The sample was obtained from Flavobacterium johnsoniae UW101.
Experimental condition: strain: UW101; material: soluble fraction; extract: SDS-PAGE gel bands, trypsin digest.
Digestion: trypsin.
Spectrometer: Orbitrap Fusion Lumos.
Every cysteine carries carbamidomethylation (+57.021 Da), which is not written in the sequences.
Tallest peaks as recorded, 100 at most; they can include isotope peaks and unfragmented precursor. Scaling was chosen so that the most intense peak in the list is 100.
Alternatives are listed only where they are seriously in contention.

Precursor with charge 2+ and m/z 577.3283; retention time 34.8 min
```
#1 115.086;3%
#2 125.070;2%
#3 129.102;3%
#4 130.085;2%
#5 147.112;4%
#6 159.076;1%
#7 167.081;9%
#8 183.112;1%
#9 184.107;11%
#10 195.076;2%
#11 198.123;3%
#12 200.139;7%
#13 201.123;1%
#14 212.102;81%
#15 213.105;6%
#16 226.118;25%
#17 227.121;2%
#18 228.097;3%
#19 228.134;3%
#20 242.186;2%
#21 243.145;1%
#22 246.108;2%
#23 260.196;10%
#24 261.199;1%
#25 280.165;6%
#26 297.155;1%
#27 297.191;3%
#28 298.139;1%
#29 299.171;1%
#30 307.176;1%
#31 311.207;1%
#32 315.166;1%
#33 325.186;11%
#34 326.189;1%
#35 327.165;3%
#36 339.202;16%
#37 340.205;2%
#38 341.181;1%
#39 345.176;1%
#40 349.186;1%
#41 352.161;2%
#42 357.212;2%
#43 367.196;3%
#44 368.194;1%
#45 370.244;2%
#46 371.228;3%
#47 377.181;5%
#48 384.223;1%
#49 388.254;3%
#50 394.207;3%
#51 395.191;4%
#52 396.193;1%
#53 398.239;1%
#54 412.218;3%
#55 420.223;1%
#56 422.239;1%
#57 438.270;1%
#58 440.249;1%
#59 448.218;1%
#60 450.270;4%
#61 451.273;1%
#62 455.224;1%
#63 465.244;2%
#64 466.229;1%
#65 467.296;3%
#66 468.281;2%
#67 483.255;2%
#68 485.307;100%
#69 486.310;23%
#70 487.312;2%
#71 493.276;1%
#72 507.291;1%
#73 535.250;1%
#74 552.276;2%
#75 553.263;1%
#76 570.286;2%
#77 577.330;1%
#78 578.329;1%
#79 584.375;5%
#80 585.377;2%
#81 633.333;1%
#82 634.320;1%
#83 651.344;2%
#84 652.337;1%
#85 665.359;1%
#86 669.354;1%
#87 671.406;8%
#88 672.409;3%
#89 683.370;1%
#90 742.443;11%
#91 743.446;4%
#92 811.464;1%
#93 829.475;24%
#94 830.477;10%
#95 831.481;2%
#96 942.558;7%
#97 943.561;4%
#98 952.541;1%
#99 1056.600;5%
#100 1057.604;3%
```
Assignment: PNISASVPQLK - 99%
Modifications: none
Chemical formula: C51H88N14O16
Mass error: -7.1 ppm
Explained intensity: 88%
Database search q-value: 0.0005
Source protein: Isocitrate dehydrogenase [NADP] (Fjoh_2181, A5FHV4)
Location: 85-95
Neutral mass: 1152.642 Da
Peptide ends: one end was not made by the enzyme
Residues whose order the peaks leave open: none
Annotation:
ion	m/z
y1	147.112
y2	260.196
y3	388.254
y4	485.307
y5	584.375
y6	671.406
y7	742.443
y8	829.475
y9	942.558
y10	1056.600
b2	212.102
b3	325.186
b4	412.218
b5	483.255
b6	570.286
b7	669.354
y1-H2O	129.102
y1-NH3	130.085
y2-H2O	242.186
y3-H2O	370.244
y3-NH3	371.228
y4-H2O	467.296
y4-NH3	468.281
y8-H2O	811.464
b2-NH3	195.076
b3-H2O	307.176
b4-H2O	394.207
b4-NH3	395.191
b5-H2O	465.244
b5-NH3	466.229
b6-H2O	552.276
b6-NH3	553.263
b7-H2O	651.344
a2	184.107
a3	297.191
a4	384.223
parent++	577.330
internal SA	159.076
internal IS-H2O	183.112
internal PQ-CO	198.123
internal NI-CO	200.139
internal IS	201.123
internal PQ	226.118
internal SAS-H2O	228.097
internal NI	228.134
internal SAS	246.108
internal NIS-H2O	297.155
internal NIS	315.166
internal PQL	339.202
internal SASV	345.176
internal VPQL	438.270
b2 isotope	213.105
internal PQ isotope	227.121
y2 isotope	261.199
b3 isotope	326.189
internal PQL isotope	340.205
b4-NH3 isotope	396.193
y4 isotope	486.310
y4 2nd isotope	487.312
y5 isotope	585.377
y6 isotope	672.409
y7 isotope	743.446
y8 isotope	830.477
y8 2nd isotope	831.481
y9 isotope	943.561
y10 isotope	1057.604